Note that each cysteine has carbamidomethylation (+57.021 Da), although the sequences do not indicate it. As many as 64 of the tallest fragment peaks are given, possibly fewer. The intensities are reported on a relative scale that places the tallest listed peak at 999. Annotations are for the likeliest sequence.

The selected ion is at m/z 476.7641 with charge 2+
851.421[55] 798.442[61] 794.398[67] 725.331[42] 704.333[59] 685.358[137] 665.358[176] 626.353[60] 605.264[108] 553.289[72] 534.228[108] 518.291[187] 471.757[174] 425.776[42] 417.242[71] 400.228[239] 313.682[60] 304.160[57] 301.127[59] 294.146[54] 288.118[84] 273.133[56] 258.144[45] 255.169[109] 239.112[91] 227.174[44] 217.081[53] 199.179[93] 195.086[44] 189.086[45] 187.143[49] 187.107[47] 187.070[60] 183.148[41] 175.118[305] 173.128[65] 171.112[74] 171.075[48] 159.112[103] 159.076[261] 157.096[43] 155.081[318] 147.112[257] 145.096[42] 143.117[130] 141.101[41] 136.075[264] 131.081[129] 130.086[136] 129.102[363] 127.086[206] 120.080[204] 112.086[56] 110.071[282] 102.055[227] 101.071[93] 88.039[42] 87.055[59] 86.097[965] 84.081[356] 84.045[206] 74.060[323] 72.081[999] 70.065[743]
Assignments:
- y1 +R, 175.118
- y3 +PQ, 400.228
- y6 +GID, 685.358
- y7 +L, 798.442
- b2 +GP, 155.081
- a2, 127.086
- imm(P), 70.065
- imm(Q-NH3), 84.045
- imm(L/I), 86.097
- imm(D), 88.039
- imm(Q), 101.071
- imm(R-NH3), 112.086
First choice: GPLGIDPQR (99%)
Elemental formula: C41H69N13O13; Explained intensity: 33%; From protein: Serine/threonine-protein kinase MRCK alpha (CDC42BPA, A0A671WHU1); Residues: 1096-1104; Order not shown by the fragments: G1-P2, G4-D6, P7-Q8
Further peaks fit a co-eluting peptide: TGEFTLER, 2+, precursor 476.74. Ions: b2 159.076, b3 288.118, y2 304.160, y3 417.242, y4 518.291, y5 665.358, y6 794.398, y7 851.421

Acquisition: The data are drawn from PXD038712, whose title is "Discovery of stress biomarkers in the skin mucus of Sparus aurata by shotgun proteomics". The sample comes from Sparus aurata. Sample details: material: skin mucus; treatment: hypoxia. Enzymatic digestion was performed using trypsin. The instrument in this experiment was Q Exactive.